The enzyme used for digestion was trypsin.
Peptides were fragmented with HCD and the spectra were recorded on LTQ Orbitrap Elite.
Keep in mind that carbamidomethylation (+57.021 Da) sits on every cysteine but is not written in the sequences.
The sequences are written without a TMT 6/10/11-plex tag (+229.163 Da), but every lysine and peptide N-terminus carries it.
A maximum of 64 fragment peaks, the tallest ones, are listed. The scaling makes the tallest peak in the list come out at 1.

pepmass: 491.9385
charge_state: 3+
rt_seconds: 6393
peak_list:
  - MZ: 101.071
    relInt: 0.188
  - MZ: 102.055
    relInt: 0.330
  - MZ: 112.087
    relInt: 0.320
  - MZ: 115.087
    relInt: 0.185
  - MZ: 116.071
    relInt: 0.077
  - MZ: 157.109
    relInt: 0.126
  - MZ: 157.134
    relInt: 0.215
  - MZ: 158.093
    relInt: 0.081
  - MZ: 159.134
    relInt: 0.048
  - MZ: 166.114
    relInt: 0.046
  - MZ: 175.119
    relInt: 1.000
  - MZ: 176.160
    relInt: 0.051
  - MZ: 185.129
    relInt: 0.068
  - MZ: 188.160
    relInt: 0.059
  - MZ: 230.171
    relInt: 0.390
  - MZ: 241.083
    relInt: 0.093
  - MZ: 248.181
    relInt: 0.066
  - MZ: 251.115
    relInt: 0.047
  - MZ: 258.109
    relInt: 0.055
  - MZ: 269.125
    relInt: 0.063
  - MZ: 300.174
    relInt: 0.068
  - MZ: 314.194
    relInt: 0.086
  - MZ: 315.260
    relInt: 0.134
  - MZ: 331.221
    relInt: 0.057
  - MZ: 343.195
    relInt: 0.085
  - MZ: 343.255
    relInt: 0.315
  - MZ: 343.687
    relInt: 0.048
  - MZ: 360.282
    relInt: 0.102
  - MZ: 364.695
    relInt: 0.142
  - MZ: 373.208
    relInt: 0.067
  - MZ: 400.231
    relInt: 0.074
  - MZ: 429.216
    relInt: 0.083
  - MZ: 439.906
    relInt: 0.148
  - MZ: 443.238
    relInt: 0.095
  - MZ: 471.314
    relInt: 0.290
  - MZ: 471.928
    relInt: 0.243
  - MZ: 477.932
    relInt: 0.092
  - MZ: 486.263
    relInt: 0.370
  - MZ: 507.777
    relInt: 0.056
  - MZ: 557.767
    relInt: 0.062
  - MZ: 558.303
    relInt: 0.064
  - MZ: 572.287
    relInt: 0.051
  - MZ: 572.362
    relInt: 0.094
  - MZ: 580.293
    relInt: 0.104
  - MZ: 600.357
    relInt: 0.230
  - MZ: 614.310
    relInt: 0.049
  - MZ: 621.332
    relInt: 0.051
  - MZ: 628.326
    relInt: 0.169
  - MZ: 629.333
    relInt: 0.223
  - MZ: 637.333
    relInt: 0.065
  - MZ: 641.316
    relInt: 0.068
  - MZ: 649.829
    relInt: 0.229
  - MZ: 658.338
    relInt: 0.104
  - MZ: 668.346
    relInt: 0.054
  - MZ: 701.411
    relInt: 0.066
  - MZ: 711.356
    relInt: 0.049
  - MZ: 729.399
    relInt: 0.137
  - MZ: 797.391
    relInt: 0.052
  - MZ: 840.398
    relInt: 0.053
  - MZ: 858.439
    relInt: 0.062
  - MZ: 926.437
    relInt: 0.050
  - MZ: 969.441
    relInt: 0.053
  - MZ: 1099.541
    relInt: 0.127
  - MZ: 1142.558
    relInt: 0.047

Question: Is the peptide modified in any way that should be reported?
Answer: No, none to report.

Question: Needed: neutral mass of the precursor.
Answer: Mass (neutral) 1472.794 Da, computed as (m/z − 1.00728) × 3.

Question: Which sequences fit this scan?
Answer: LQEEERERR
Probability correct: 99%

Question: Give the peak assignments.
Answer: 101.07 [immonium Q]; 102.06 [immonium E]; 112.09 [immonium R-NH3]; 157.11 [y1-H2O]; 158.09 [y1-NH3]; 166.11 [y2²⁺]; 175.12 [y1]; 230.17 [tag ion]; 258.11 [int(QE)]; 300.17 [y4-NH3²⁺]; 314.19 [y2-NH3]; 315.26 [a1]; 331.22 [y2]; 343.26 [b1]; 364.70 [y5-NH3²⁺]; 373.21 [y5²⁺]; 429.22 [y6-NH3²⁺]; 443.24 [y3-NH3]; 471.31 [b2]; 486.26 [precursor-NH3³⁺]; 507.78 [b6²⁺]; 557.77 [y8-NH3²⁺]; 572.36 [a3]; 600.36 [b3]; 729.40 [b4]; 858.44 [b5]